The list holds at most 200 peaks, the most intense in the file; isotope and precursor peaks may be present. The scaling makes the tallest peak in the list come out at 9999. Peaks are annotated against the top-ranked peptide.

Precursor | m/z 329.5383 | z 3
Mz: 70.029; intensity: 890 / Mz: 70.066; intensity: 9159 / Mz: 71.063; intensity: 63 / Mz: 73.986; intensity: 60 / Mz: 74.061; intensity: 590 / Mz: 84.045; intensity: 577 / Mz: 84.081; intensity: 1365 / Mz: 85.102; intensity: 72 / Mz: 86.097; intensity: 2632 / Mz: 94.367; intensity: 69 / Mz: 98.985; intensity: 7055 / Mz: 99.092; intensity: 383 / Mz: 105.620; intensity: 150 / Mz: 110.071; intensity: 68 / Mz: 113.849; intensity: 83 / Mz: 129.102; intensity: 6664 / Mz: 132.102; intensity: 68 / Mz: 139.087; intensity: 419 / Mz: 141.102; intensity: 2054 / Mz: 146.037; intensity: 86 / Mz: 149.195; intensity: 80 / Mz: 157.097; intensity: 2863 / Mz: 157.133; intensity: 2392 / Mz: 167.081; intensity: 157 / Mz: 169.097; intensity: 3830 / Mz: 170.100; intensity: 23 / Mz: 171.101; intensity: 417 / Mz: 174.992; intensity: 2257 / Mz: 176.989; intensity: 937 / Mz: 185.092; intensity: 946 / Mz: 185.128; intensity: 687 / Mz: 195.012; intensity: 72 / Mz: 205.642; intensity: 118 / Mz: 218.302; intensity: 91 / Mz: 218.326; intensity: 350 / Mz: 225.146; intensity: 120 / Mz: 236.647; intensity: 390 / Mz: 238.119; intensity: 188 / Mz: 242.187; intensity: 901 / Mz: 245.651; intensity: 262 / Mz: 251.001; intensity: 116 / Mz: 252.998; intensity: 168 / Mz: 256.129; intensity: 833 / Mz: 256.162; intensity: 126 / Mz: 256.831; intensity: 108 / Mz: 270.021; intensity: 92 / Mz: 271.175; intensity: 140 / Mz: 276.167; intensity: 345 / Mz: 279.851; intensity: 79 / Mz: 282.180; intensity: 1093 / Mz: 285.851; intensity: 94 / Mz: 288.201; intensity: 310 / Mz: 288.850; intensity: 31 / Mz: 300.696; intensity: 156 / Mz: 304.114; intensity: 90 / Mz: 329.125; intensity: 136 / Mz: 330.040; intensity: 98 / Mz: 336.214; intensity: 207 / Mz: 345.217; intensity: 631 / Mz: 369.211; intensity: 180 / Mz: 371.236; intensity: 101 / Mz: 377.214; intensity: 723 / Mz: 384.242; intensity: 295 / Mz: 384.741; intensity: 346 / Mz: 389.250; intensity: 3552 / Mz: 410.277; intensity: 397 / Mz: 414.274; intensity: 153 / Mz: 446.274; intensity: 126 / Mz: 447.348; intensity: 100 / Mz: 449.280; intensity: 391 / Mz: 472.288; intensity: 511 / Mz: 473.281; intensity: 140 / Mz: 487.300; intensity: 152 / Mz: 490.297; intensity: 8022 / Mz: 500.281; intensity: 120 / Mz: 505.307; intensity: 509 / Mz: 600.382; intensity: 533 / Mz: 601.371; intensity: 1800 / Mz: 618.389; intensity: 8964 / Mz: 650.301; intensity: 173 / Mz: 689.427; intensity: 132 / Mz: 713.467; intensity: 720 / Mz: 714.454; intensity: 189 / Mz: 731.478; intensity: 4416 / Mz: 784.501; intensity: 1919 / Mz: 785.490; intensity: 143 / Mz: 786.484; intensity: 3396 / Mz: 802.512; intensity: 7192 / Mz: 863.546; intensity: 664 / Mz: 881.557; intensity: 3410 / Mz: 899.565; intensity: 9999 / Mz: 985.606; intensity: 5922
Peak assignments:
132.10 → y1
288.20 → y2
389.25 → y3
490.30 → y4
245.65 → y4^2+
618.39 → y5
731.48 → y6
802.51 → y7
899.57 → y8
185.09 → b2
256.13 → b3
369.21 → b4
271.18 → y2-NH3
371.24 → y3-H2O
472.29 → y4-H2O
236.65 → y4-H2O^2+
600.38 → y5-H2O
601.37 → y5-NH3
300.70 → y5-H2O^2+
713.47 → y6-H2O
714.45 → y6-NH3
784.50 → y7-H2O
785.49 → y7-NH3
881.56 → y8-H2O
167.08 → b2-H2O
238.12 → b3-H2O
157.10 → a2
141.10 → internal PA-CO
157.13 → internal AL-CO
169.10 → internal PA
185.13 → internal AL
242.19 → internal LK
282.18 → internal PAL
410.28 → internal PALK
487.30 → internal KTTR
70.07 → Imm-P
74.06 → Imm-T
84.08 → Imm-K-NH3
86.10 → Imm-L/I
170.10 → internal PA M+1
Match: SPALKTTRL - very strong
Mods: none; Molecular formula: C43H79N13O13; Calculated monoisotopic mass: 985.5920 Da; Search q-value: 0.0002; Source protein: Centrosomal protein of 170 kDa (CEP170, Q5SW79); Precursor neutral mass: 985.593 Da; Order not fixed by the main ion series: none

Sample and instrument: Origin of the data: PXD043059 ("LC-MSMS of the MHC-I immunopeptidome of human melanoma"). Taxon: Homo sapiens. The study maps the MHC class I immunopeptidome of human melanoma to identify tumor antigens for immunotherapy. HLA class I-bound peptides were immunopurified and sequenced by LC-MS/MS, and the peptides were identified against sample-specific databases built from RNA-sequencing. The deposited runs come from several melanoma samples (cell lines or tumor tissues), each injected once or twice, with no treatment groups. Proteolytic digestion was not part of the sample preparation. Instrument = orbitrap.